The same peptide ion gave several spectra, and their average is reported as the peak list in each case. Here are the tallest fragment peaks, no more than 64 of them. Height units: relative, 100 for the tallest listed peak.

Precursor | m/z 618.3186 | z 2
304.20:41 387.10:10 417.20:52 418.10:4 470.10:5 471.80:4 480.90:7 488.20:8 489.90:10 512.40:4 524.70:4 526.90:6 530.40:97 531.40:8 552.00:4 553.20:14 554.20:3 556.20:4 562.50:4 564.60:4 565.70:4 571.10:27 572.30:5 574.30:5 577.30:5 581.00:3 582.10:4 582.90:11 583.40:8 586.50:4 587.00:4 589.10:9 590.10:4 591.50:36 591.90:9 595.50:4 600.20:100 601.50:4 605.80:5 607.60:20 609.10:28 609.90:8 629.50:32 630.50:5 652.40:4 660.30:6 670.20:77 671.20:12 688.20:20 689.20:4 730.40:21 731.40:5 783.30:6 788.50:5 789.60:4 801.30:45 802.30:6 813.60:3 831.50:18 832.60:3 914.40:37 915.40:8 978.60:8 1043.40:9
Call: EQM[Oxidation]TTVLLER (prob. 0.99)
Mods: oxidation on M3 | Elemental formula: C51H90N14O19S | Backbone bonds with an ion: 7 of 9 | Source protein: General negative regulator of transcription subunit 1 (not1, P87112) | Residues whose order the peaks leave open: E1-Q2, E9-R10
Assignments:
304.20 41 y2
387.10 10 b3-18
417.20 52 y3
418.10 4 y3 13C
470.10 5 ?
471.80 4 ?
480.90 7 ?
488.20 8 b4-18
489.90 10 y8^2
512.40 4 y4-18
524.70 4 ?
526.90 6 ?
530.40 97 y4
531.40 8 y4 13C
552.00 4 ?
553.20 14 ?
554.20 3 ?
556.20 4 ?
562.50 4 ?
564.60 4 ?
565.70 4 ?
571.10 27 ?
572.30 5 ?
574.30 5 ?
577.30 5 ?
581.00 3 ?
582.10 4 ?
582.90 11 ?
583.40 8 ?
586.50 4 ?
587.00 4 ?
589.10 9 ?
590.10 4 ?
591.50 36 ?
591.90 9 ?
595.50 4 ?
600.20 100 ?
601.50 4 ?
605.80 5 ?
607.60 20 ?
609.10 28 ?
609.90 8 ?
629.50 32 y5
630.50 5 y5 13C
652.40 4 ?
660.30 6 ?
670.20 77 ?
671.20 12 ?
688.20 20 ?
689.20 4 ?
730.40 21 y6
731.40 5 y6 13C
783.30 6 ?
788.50 5 ?
789.60 4 ?
801.30 45 ?
802.30 6 ?
813.60 3 y7-18
831.50 18 y7
832.60 3 y7 13C
914.40 37 ?
915.40 8 ?
978.60 8 y8
1043.40 9 ?

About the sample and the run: Organism(s): Schizosaccharomyces pombe. Fragmentation method: CID. The fragment scans are low resolution (about ±0.5 m/z).